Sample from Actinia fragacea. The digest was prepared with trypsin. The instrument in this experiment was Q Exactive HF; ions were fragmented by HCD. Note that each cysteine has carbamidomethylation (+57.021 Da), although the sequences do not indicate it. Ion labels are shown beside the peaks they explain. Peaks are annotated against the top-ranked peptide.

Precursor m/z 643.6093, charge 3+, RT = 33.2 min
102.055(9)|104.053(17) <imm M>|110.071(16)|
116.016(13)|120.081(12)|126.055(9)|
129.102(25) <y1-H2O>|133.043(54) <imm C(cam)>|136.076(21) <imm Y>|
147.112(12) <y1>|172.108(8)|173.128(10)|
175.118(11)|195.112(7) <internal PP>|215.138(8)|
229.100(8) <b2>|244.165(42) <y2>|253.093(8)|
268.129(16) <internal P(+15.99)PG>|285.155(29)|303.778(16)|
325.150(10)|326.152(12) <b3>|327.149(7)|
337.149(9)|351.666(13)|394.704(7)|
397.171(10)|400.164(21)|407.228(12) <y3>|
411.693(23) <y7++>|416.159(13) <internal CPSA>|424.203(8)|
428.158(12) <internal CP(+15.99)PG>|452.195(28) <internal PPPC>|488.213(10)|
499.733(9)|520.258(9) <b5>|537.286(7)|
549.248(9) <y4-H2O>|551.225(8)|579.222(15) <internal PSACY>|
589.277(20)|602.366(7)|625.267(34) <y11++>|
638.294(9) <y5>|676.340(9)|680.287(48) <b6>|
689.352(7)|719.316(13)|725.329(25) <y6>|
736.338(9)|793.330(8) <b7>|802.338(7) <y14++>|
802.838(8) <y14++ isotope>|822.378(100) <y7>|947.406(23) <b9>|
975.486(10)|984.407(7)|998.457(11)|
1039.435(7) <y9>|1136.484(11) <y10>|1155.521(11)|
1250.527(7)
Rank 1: MPPPPCP(+15.99)PGCPSACYPK
Posterior probability: 80%
Runners-up: MPPPPCPP(+15.99)GCPSACYPK, 15%
The site of the modification is ambiguous.
Observed mass: 1927.806 Da